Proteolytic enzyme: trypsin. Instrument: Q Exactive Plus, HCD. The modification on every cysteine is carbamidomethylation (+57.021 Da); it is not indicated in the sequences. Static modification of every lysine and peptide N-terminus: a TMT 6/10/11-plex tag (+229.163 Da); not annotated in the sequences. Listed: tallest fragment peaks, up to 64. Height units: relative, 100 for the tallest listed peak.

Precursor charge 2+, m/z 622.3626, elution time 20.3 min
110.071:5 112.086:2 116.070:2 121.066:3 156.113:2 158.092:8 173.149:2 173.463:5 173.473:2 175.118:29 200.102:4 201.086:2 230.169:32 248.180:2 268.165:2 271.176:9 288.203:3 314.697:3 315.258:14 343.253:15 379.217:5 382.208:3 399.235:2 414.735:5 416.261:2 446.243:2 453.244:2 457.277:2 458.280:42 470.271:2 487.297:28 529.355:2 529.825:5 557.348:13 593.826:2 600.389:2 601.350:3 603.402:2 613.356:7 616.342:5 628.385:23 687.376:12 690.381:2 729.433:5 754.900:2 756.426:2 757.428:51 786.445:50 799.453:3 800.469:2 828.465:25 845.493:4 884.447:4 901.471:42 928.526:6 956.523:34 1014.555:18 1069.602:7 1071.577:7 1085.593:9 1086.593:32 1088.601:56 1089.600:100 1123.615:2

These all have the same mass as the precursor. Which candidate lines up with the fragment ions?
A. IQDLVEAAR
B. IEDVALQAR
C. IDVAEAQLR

Answer: C
The number of matched b and y ions is 5 for A, 6 for B and 16 for C.

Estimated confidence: near certain
Annotation:
immonium R-NH3: 112.086
y_1-NH3: 158.092
y_1: 175.118
internal AQ: 200.102
internal AE: 201.086
cleaved tag: 230.169
y_2-NH3: 271.176
y_2: 288.203
a_1: 315.258
b_1: 343.253
y_3-NH3: 399.235
y_3: 416.261
b_2: 458.280
y_4-NH3: 470.271
y_4: 487.297
a_3: 529.355
b_3: 557.348
a_4: 600.389
p-H2O 2+: 613.356
y_5: 616.342
b_4: 628.385
y_6: 687.376
a_5: 729.433
b_5: 757.428
y_7: 786.445
a_6: 800.469
b_6: 828.465
y_8-NH3: 884.447
y_8: 901.471
a_7: 928.526
b_7: 956.523
b_8: 1069.602